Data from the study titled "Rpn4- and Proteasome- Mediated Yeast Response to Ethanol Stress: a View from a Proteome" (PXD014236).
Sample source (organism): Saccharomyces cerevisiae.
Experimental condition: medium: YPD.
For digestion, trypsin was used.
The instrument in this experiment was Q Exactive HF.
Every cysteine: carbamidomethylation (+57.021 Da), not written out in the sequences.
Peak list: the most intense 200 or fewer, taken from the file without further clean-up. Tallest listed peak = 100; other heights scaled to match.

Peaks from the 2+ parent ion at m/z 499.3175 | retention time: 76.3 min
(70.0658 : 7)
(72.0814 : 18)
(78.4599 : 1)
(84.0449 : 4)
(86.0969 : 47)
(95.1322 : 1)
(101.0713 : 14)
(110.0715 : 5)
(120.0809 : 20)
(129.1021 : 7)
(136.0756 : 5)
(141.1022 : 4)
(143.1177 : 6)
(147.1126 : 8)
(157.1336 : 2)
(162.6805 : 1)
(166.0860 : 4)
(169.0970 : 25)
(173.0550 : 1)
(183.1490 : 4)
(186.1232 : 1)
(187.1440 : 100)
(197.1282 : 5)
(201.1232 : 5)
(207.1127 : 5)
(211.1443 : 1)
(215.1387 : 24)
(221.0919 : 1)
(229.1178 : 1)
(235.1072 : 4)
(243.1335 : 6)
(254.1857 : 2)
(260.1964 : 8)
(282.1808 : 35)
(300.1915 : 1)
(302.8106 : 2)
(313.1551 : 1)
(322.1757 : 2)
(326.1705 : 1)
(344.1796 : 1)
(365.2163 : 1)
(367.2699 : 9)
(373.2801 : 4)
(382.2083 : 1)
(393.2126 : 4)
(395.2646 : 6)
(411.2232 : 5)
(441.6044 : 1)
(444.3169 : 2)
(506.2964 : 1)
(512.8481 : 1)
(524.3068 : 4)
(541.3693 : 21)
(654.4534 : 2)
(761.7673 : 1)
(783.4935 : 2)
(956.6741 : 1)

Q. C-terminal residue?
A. That is lysine (K).

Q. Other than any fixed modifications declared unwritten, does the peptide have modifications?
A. No modification to report.

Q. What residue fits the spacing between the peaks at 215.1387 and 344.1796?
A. Between the peaks lies a gap of 129.0409, matching glutamate (E), for which the residue mass is 129.0426.

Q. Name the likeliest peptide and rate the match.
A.
- TLEIPALIK: 0.99

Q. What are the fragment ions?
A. 147.11 [y1], 260.20 [y2], 373.28 [y3], 444.32 [y4], 541.37 [y5], 654.45 [y6], 783.49 [y7], 215.14 [b2], 344.18 [b3], 129.10 [y1-H2O], 197.13 [b2-H2O], 326.17 [b3-H2O], 187.14 [a2], 141.10 [internal-PA-CO], 169.10 [internal-PA], 183.15 [internal-IP-CO], 211.14 [internal-IP], 243.13 [internal-LE], 282.18 [internal-IPA], 395.26 [internal-IPAL], 411.22 [internal-EIPA], 70.07 [immonium P], 84.04 [immonium E-H2O], 86.10 [immonium L/I]

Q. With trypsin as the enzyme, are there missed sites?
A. Zero missed sites.

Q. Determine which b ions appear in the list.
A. b2 and b3.